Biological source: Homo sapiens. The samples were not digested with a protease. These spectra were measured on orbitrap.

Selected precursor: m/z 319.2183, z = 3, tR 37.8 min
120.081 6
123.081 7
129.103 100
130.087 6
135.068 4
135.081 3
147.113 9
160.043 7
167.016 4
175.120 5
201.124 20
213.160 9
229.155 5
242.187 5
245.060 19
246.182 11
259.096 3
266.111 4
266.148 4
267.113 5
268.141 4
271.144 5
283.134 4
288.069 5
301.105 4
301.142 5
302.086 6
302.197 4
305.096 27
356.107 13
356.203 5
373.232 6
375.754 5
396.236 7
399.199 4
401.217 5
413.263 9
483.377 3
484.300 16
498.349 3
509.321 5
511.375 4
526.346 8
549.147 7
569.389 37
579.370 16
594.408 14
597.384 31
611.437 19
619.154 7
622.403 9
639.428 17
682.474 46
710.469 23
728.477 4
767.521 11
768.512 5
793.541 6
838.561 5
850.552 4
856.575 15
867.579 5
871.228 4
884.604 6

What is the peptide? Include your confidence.
AQRKLLKV
Assignment confidence: probable, 95%
Close rivals: KARAVLAKV (outside chance, 5%)
Another sequence also explains some of the peaks.

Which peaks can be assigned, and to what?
{"246.18": "y2", "884.60": "y7", "356.20": "b3", "484.30": "b4", "597.38": "b5", "710.47": "b6", "838.56": "b7", "229.16": "y2-NH3", "867.58": "y7-NH3", "579.37": "b5-H2O", "569.39": "a5", "682.47": "a6"}

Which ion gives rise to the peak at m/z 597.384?
Ion: b5. m/z: 597.384. Corresponds to the first 5 residues (AQRKL), charge 1+.

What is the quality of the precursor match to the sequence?
The calculated value is m/z 319.2186, and the resulting error is -0.8 ppm.

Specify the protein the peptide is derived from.
INO80 complex subunit E (INO80E, Q8NBZ0), residues 39 to 46.